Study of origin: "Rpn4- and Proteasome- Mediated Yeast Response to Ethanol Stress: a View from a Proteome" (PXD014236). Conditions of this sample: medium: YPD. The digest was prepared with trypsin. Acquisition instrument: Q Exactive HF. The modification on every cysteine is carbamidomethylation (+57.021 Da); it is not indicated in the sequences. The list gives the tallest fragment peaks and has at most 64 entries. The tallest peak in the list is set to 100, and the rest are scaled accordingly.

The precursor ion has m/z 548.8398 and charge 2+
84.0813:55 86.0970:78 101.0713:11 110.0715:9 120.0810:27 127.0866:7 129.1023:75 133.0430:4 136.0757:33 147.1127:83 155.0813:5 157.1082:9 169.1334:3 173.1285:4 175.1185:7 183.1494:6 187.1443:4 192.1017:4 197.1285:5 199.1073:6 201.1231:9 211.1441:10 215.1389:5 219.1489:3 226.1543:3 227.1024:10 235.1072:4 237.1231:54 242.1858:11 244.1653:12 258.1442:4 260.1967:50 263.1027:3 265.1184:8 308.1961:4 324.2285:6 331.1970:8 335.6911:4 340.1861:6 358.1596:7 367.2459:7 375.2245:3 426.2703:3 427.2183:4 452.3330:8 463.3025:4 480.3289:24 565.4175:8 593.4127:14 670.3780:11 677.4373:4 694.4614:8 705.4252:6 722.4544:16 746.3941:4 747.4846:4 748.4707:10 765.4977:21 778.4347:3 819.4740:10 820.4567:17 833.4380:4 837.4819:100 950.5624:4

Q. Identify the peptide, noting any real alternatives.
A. RPLIIEDLK [very strong]

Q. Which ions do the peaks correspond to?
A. imm K-NH3 = 84.08; imm L/I = 86.10; y1-H2O = 129.10; y1 = 147.11; PL-CO internal = 183.15; PL internal = 211.14; y2-H2O = 242.19; y2 = 260.20; PLI internal = 324.23; IED internal = 358.16; b3 = 367.25; y3 = 375.22; a4 = 452.33; b4-NH3 = 463.30; b4 = 480.33; a5 = 565.42; b5 = 593.41; a6 = 694.46; b6-NH3 = 705.43; b6 = 722.45; b7-H2O = 819.47; b7-NH3 = 820.46; b7 = 837.48; b8 = 950.56